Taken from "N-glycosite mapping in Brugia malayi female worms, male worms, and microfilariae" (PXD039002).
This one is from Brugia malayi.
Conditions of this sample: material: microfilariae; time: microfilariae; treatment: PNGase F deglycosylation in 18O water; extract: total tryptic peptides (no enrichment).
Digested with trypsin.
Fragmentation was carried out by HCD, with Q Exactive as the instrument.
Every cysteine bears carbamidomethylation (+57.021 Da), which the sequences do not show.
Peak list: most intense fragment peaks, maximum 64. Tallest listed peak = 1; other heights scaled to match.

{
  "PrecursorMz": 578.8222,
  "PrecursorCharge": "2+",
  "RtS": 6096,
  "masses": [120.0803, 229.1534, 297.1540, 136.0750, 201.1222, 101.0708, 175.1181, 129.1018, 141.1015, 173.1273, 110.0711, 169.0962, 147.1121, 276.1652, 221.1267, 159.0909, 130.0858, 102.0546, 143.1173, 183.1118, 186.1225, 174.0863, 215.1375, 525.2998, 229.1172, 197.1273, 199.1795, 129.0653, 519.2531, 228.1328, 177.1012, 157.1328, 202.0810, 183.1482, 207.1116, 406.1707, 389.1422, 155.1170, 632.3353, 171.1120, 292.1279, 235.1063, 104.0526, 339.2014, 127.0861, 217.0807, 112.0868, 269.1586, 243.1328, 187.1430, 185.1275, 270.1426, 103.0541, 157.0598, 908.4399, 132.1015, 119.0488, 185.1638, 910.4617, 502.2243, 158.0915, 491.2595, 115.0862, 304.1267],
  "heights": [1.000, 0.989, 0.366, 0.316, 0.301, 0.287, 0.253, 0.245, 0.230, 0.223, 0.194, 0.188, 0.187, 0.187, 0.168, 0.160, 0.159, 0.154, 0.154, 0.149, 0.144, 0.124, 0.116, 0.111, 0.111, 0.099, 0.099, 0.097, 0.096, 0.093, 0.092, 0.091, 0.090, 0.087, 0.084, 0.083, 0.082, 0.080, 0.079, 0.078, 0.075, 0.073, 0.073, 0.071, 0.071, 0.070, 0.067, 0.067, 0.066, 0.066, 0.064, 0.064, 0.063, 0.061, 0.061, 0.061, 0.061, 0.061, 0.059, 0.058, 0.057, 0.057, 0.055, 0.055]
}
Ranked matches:
- NSFGLIPAQPL (high)
Mods: none
Elemental formula: C54H85N13O15
Mass error: +0.9 ppm
From protein: AP complex subunit beta (bma-apb-1, A0A0H5RZJ7)
Location: 817-827
Cleavage: one end was not made by the enzyme
Fragment assignments:
m/z 132.1015: y1
m/z 229.1534: y2
m/z 525.2998: y5
m/z 202.0810: b2
m/z 406.1707: b4
m/z 519.2531: b5
m/z 632.3353: b6
m/z 339.2014: y3-H2O
m/z 389.1422: b4-NH3
m/z 502.2243: b5-NH3
m/z 174.0863: a2
m/z 491.2595: a5
m/z 292.1279: internal SFG
m/z 297.1540: internal PAQ
m/z 101.0708: Q immonium
m/z 120.0803: F immonium